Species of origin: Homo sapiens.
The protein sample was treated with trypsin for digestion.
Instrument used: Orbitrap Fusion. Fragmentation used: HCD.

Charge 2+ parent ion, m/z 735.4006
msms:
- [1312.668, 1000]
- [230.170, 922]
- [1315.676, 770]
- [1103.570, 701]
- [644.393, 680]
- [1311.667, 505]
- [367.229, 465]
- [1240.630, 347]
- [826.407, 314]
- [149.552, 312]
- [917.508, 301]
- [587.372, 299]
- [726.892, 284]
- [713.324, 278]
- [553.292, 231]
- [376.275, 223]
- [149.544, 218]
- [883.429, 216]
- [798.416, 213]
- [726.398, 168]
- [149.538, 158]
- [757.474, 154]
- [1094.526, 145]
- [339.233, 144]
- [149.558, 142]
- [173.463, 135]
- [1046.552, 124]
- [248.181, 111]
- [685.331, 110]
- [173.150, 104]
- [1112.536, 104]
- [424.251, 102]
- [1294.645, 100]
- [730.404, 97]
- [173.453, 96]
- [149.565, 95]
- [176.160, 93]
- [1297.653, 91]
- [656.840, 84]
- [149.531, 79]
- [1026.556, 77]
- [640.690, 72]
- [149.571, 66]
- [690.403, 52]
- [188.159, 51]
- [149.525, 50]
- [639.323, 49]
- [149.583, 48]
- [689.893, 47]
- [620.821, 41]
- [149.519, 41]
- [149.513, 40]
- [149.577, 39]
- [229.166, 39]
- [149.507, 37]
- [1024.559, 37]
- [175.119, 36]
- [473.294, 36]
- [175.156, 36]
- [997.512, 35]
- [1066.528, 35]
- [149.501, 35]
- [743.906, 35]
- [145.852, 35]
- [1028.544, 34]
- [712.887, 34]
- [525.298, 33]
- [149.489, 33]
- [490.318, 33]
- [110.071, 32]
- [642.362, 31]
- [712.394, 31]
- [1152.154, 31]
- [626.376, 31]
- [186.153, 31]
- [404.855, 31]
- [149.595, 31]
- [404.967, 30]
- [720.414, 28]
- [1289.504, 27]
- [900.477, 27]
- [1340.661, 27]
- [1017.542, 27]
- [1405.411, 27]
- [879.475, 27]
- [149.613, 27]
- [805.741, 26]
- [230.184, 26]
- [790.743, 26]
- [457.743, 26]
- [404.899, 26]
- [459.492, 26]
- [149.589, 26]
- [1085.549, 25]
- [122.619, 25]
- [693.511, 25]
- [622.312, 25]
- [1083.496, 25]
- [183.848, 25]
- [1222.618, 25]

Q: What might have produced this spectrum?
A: [+229.1629]-HGEC[+57.0215]IGPNK[+229.1629]
P(correct): 0.99
Also possible: none close

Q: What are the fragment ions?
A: Imm-H (110.071) | intact tag (230.170) | a1 (339.233) | b1 (367.229) | y1 (376.275) | b2 (424.251) | y2-NH3 (473.294) | y2 (490.318) | a3 (525.298) | b3 (553.292) | y3 (587.372) | y4 (644.393) | a4 (685.331) | b4 (713.324) | precursor-H2O(2+) (726.398) | precursor-NH3(2+) (726.892) | y5 (757.474) | a5 (798.416) | b5 (826.407) | b6 (883.429) | y6-NH3 (900.477) | y6 (917.508) | y7-H2O (1028.544) | y7 (1046.552) | a8 (1066.528) | b8 (1094.526) | y8 (1103.570)

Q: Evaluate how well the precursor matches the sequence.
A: Theory gives m/z 735.4004; the error is then +0.3 ppm.

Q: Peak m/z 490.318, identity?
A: At m/z 490.318 the ion is y2, which denotes the last 2 residues (NK), charge 1+.